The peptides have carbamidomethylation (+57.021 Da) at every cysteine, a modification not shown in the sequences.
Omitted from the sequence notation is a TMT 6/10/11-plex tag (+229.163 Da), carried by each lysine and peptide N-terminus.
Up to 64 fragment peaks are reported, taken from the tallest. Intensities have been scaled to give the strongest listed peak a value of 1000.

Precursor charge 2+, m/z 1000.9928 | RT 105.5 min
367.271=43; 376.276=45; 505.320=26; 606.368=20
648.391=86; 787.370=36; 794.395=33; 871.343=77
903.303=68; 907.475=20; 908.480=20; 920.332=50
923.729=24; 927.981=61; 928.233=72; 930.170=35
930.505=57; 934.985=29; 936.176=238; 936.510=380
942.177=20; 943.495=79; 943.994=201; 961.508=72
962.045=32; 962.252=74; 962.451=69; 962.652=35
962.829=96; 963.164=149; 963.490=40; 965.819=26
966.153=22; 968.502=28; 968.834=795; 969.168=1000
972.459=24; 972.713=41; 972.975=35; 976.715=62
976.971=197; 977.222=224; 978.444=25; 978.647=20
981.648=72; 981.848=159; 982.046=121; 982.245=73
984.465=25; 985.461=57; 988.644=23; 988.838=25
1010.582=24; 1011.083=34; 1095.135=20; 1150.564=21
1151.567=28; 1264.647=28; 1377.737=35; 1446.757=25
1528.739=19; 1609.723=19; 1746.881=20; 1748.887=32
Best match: NNS[Phospho]LLNEICEEK, probability 90%
Modifications: phosphorylation on S3
Formula: C75[13C]8H140N19[15N]2O31PS
Share of listed intensity explained: 3%
Bonds covered: 5 of 11
Protein match: Uncharacterized protein (PF3D7_1239800, Q8I525)
Position in protein: 84-95
Species: Plasmodium falciparum
Precursor neutral mass: 1999.971 Da
Order not shown by the fragments: N1-L5, N6-E7, C9-E10
Marked peaks:
| m/z | ion |
|---|---|
| 376.276 | y1 |
| 505.320 | y2 |
| 794.395 | y4 |
| 907.475 | y5 |
| 1150.564 | y7 |
| 908.480 | y5 iso1 |
| 1151.567 | y7 iso1 |

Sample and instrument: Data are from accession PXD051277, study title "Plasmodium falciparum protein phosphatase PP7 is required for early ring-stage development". Biological source: Plasmodium falciparum 3D7. Sample conditions: strain: 3D7 DiCre PP7-HA:loxP; material: schizonts (saponin-lysed parasite pellet); medium: RPMI 1640 with Albumax II in human erythrocytes; extract: SMOAC phosphopeptide enrichment, basic reversed-phase fractionation; tmt channels: vehicle (DMSO) vs rapamycin-induced PP7 disruption, 5 each; fraction: fraction 4. Digest: trypsin. Acquired on Orbitrap Eclipse with CID.